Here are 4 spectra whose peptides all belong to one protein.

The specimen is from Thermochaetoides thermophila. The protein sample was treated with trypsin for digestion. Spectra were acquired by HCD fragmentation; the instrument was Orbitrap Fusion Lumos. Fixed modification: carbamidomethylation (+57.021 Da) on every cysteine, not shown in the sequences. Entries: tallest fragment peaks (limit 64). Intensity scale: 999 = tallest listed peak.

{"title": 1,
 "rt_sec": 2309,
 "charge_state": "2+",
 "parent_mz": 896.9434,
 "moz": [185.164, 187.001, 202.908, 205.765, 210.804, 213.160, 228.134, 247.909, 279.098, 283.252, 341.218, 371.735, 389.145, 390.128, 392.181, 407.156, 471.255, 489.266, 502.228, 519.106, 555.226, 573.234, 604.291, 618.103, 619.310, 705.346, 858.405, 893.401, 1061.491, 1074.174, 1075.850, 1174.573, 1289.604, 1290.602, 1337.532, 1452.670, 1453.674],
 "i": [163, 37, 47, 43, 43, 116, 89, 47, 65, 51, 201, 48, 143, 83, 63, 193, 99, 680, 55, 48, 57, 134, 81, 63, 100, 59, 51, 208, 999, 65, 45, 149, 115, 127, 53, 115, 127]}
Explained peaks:
1061.491 → y11
489.266 → y5
893.401 → y9
341.218 → b3
407.156 → int(QYD)
185.164 → a2
1174.573 → y12
573.234 → int(PAGMTD)
1290.602 → y13 M+1
1453.674 → y14 M+1
213.160 → b2
1452.670 → y14
1289.604 → y13
619.310 → b5
471.255 → y5-H2O
228.134 → int(VQ)
604.291 → y6
279.098 → int(YD)
392.181 → int(YDL)
705.346 → y7
Peptide: LVQYDLPAGMTDPSGTK, confident

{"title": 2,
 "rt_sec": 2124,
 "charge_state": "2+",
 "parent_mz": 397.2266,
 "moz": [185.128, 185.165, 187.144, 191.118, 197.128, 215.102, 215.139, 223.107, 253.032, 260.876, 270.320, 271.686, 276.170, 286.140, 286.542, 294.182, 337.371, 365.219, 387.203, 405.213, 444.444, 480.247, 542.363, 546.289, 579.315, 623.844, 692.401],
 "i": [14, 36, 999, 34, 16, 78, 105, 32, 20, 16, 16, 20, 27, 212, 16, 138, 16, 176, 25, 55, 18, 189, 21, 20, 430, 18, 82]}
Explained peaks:
187.144 → a2
579.315 → y5
286.140 → int(VDA)
480.247 → y4
365.219 → y3
294.182 → y2
215.139 → b2
692.401 → y6
215.102 → int(VD)
276.170 → y2-H2O
197.128 → b2-H2O
Peptide: TLVDAFK, confident

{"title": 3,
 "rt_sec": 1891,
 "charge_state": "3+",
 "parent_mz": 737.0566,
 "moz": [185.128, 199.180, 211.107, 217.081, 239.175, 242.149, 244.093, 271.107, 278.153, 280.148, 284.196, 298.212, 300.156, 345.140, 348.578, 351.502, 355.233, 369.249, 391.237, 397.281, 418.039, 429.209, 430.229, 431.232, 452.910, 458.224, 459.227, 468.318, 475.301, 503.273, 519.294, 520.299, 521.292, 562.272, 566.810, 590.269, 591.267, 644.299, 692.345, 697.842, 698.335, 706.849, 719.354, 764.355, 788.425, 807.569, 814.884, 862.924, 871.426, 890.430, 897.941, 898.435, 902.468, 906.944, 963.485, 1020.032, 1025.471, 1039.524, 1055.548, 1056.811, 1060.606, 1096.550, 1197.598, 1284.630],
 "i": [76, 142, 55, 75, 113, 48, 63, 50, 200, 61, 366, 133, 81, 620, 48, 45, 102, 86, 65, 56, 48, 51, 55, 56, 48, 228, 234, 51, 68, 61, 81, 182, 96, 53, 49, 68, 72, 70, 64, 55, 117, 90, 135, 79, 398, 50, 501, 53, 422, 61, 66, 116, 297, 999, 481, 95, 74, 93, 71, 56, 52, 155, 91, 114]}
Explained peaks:
906.944 → y17(2+)
345.140 → int(TDQ)
814.884 → y15(2+)
963.485 → y18(2+)
871.426 → y16(2+)
788.425 → y7
284.196 → b3
902.468 → y8
458.224 → int(LTDQ)
1096.550 → y10
298.212 → int(AII)
698.335 → y13-NH3(2+)
898.435 → y17-NH3(2+)
1284.630 → y12
1020.032 → y19(2+)
1039.524 → y9
1197.598 → y11
706.849 → y13(2+)
369.249 → int(AIIA)
764.355 → y14(2+)
185.128 → int(AI)
217.081 → int(TD)
1055.548 → y20(2+)
475.301 → y4
897.941 → y17-H2O(2+)
244.093 → int(DQ)
397.281 → b4
697.842 → y13-H2O(2+)
430.229 → int(ETAK)
468.318 → b5
Peptide: VAIIALTDQSTGHNPSETAKR, confident

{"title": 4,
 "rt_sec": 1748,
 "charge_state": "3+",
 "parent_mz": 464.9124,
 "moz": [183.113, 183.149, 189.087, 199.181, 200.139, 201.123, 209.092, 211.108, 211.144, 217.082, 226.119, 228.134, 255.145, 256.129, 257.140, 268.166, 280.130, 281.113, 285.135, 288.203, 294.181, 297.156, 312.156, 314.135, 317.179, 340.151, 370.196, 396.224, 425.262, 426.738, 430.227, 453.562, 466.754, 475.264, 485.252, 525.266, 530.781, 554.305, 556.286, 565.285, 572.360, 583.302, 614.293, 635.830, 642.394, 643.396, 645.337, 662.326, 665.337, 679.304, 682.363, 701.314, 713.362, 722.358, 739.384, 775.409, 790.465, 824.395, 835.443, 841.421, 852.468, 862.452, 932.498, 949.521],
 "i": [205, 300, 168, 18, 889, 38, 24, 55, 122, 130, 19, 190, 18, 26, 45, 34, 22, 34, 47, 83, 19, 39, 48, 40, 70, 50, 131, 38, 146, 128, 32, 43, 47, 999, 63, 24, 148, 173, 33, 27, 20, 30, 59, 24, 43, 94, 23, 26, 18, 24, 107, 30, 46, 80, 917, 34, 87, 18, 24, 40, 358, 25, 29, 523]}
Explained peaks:
475.264 → y8(2+)
739.384 → y6
200.139 → a2
949.521 → y8
852.468 → y7
183.149 → int(PL-CO)
183.113 → int(LS-H2O)
228.134 → b2
554.305 → y4
189.087 → int(SE-CO)
530.781 → y9-H2O(2+)
425.262 → y3
370.196 → y6(2+)
217.082 → int(SE)
426.738 → y7(2+)
211.144 → int(PL)
682.363 → y5
288.203 → y2
722.358 → y6-NH3
211.108 → b2-NH3
466.754 → y8-NH3(2+)
314.135 → int(SEP)
297.156 → b3-H2O
201.123 → int(LS)
396.224 → int(PLGQ)
268.166 → int(PLG)
583.302 → y10(2+)
932.498 → y8-NH3
662.326 → int(PLGQEH)
835.443 → y7-NH3
525.266 → int(PLGQE)
665.337 → y5-NH3
Peptide: NLSEPLGQEHIR, confident

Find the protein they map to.
Mmc1 C-terminal domain-containing protein (CTHT_0065250, G0SG69, Chaetomium thermophilum).

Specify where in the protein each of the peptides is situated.
NLSEPLGQEHIR (121-132), VAIIALTDQSTGHNPSETAKR (133-153), LVQYDLPAGMTDPSGTK (513-529), TLVDAFK (633-639).

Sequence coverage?
Out of 673 residues, 57; that is 8%.